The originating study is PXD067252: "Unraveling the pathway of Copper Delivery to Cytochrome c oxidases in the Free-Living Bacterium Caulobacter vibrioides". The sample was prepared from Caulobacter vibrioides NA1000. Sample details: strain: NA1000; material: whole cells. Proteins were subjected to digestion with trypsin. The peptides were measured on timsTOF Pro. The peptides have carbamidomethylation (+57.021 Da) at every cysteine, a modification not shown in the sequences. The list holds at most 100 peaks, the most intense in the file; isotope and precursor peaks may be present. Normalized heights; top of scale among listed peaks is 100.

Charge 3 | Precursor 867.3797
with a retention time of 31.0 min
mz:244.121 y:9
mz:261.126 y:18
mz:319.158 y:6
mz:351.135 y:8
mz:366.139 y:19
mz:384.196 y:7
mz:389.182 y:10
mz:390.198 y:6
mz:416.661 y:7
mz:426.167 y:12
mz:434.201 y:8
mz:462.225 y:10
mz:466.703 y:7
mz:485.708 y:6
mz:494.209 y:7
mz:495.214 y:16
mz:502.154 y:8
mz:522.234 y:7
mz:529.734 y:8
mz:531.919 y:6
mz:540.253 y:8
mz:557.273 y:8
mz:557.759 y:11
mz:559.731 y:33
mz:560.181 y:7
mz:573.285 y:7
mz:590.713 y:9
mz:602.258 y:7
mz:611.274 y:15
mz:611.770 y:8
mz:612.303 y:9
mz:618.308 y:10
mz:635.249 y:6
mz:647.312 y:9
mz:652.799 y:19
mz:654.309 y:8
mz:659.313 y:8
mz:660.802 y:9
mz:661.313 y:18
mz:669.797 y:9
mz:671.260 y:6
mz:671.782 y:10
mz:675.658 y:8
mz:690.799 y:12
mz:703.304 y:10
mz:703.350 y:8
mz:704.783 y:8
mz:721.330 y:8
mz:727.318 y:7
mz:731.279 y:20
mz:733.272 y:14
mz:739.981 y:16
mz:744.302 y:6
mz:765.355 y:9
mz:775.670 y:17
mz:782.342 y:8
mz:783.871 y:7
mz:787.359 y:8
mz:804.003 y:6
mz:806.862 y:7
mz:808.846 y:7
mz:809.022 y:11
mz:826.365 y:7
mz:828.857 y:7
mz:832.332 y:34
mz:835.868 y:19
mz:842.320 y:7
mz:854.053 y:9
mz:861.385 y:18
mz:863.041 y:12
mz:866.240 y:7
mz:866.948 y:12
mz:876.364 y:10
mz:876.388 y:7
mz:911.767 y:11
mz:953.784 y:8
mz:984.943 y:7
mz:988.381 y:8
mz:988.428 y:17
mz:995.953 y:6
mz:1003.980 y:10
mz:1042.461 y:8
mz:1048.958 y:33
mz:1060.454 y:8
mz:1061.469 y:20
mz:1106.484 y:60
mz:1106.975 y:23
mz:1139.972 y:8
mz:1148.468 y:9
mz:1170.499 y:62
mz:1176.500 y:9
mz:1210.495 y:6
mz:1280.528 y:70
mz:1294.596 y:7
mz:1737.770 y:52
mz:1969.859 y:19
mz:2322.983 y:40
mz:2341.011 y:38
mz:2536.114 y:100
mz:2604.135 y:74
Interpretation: LM[+15.9949]QDQAFHAYVYEGVTHDCGDK
Confidence in the match: 99%
Modified residues: oxidation on M2
Molecular formula: C112H162N30O38S2
Calculated mass: 2599.1108 Da
Share of listed intensity explained: 35%
Source protein: UTP--glucose-1-phosphate uridylyltransferase (CCNA_03752, A0A0H3CCD6)
Location: 246-267
Organism: Caulobacter vibrioides
Observed mass: 2599.117 Da
Residues the ladder does not order: L1-M2, F7-A9, Y12-E13, G14-V15, H17-D18, G20-K22
Annotated peaks: 319.158 -> y3, 731.279 -> y6, 366.139 -> y6++, 832.332 -> y7, 416.661 -> y7++, 988.428 -> y9, 1280.528 -> y11, 984.943 -> y17++, 1048.958 -> y18++, 1106.484 -> y19++, 1170.499 -> y20++, 261.126 -> b2, 389.182 -> b3, 703.304 -> b6, 529.734 -> b9++, 611.274 -> b10++, 660.802 -> b11++, 806.862 -> b13++, 1061.469 -> b18++, 2322.983 -> y20-NH3, 485.708 -> b8-NH3++, 602.258 -> b10-H2O++, 826.365 -> b14-H2O++, 876.388 -> b15-NH3++, 861.385 -> parent-H2O+++, 611.770 -> b10++ iso1